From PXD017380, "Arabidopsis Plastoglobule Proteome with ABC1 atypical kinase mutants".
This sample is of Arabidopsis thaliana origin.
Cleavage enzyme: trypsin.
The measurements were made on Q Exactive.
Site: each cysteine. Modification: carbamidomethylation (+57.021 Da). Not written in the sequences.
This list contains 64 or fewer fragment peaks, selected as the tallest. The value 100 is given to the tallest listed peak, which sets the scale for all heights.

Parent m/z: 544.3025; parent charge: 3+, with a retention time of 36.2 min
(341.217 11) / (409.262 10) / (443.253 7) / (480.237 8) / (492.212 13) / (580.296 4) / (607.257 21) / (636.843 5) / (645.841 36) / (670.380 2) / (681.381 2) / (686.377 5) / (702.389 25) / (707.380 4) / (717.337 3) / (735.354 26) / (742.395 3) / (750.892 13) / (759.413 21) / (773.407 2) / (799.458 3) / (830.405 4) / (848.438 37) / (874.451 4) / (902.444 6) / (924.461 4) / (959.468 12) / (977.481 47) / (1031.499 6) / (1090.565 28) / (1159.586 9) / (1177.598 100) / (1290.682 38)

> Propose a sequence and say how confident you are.
- INLLSLELKDSEEK 0.99

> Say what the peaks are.
y(5) 607.257, y(6) +K 735.354, y(7) +L 848.438, y(8) +E 977.481, y(9) +L 1090.565, y(10) +S 1177.598, y(11) +L 1290.682, y(11)++ 645.841, y(12)++ +L 702.389, y(13)++ +N 759.413, b(3) +INL 341.217, y(6)-H2O 717.337, y(8)-H2O 959.468, y(8)-H2O++ 480.237, y(10)-H2O 1159.586, y(10)-H2O++ 580.296, y(11)-H2O++ 636.843, y(13)-NH3++ 750.892, int. LSLE 443.253

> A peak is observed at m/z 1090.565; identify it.
The ion y(9) accounts for m/z 1090.565: the last 9 residues (LELKDSEEK), charge 1+.